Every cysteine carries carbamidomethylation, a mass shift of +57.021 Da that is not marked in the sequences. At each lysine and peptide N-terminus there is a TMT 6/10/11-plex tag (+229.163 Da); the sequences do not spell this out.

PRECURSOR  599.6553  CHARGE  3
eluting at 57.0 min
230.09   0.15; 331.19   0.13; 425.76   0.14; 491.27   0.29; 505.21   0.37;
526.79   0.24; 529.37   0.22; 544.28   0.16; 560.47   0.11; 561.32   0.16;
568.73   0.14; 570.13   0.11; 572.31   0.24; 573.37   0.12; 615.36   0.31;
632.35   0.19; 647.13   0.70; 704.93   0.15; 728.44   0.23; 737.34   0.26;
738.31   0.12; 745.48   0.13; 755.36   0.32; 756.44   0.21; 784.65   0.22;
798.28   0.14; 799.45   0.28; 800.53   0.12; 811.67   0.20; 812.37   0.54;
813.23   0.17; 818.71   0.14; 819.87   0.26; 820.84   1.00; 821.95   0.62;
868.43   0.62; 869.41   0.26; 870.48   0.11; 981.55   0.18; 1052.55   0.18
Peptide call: CDYSLLALATERR
Reliability: secure, 99%
Precursor error: -0.7 ppm
Share of listed intensity explained: 57%
Bonds covered: 9 of 12
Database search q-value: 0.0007
Protein's organism: Pelagomonas calceolata
Precursor neutral mass: 1795.944 Da
Order not fixed by the main ion series: C1-D2, Y3-S4, T10-E11
Annotation: 647.13 y11++; 868.43 b5; 812.37 b12++; 505.21 b2; 755.36 b4; 615.36 y5-NH3; 491.27 b6++; 799.45 y7-NH3; 869.41 b5 isotope; 737.34 b4-H2O; 526.79 b7++; 728.44 y6-NH3; 632.35 y5; 981.55 b6; 1052.55 b7; 561.32 y4; 544.28 y4-NH3; 745.48 y6; 331.19 y2; 738.31 b4-H2O isotope; 800.53 y7-NH3 isotope

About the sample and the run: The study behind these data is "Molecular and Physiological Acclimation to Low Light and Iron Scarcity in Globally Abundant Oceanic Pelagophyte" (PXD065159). Organism: Pelagomonas calceolata. Conditions of this sample: strain: CCMP1756; material: cells; medium: Aquil synthetic seawater; mixed conditions: iron replete, deplete and resupply at high and low light, day and night, plus pooled reference; fraction: 3. Digestion of the proteins employed trypsin. The instrument was LTQ Orbitrap Velos, and the fragmentation method was CID. Low-resolution MS/MS; allow 0.5 m/z on fragment masses.